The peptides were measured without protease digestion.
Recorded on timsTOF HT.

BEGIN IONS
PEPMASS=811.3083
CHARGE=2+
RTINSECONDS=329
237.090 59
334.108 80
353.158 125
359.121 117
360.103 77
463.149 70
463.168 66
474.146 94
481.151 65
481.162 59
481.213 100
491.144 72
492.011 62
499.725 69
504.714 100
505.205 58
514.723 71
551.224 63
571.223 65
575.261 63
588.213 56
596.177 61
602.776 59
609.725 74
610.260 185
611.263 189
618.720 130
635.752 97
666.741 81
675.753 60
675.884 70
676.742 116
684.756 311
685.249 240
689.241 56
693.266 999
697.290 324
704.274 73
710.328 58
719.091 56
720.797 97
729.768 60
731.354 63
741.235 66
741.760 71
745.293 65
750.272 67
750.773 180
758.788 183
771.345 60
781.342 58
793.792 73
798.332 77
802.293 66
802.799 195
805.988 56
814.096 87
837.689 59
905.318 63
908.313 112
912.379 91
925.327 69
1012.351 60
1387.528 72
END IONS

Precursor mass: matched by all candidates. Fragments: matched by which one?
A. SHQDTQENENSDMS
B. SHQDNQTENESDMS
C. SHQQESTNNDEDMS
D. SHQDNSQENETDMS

The answer is C.

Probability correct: 0.99
Peak annotations:
693.266  b12^2
697.290  b6
684.756  b12-NH3^2
802.799  precursor-NH3^2
610.260  b5
758.788  b13^2
353.158  b3
359.121  int NDE
481.213  b4
504.714  b9-H2O^2
635.752  b11^2
474.146  int NDED
912.379  b8
334.108  y3-H2O
360.103  int DED
798.332  b7
491.144  int DEDM
463.149  y4-H2O
925.327  y8
750.272  b13-NH3^2
802.293  precursor-H2O^2
571.223  b10^2
596.177  y5
1012.351  y9
237.090  y2
481.162  y4
505.205  b9-NH3^2